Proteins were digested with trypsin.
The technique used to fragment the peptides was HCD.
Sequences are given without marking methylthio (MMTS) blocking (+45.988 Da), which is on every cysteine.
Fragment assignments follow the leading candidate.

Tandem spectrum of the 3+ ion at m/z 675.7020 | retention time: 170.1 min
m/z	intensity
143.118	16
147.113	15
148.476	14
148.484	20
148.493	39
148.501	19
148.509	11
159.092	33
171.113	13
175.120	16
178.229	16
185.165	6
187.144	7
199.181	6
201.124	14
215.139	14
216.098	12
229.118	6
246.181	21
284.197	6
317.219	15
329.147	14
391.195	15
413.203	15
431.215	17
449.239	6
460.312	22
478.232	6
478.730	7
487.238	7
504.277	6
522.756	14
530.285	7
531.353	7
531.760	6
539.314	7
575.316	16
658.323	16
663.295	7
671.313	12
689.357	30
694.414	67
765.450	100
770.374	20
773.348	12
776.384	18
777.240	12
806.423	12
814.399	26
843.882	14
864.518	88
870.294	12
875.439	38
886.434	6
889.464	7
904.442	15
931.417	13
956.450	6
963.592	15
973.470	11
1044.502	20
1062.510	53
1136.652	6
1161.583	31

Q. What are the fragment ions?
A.
143.118: int AV-28
147.113: y1
171.113: int AV
187.144: int TI-28
201.124: int IS
215.139: int TI
229.118: int DI
246.181: y2
284.197: int IAV
317.219: y3
449.239: int AYTI
487.238: b9-18^2
522.756: b10-18^2
531.353: y5
531.760: b10^2
658.323: b6-18
694.414: y6
765.450: y7
773.348: b7-18
864.518: y8
886.434: b8-18
904.442: b8
963.592: y9
973.470: b9-18
1044.502: b10-18
1062.510: b10
1161.583: b11

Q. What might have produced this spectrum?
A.
* EGFDKVDISAVVAYTIAVK, 0.99
Probable second peptide in the scan: AEQMFGEMEVWNAISER, charge 3, m/z 676.31; its peaks: y1 175.120, b3 329.147, y3 391.195, y4 504.277, y5 575.316, y6 689.357, y7 875.439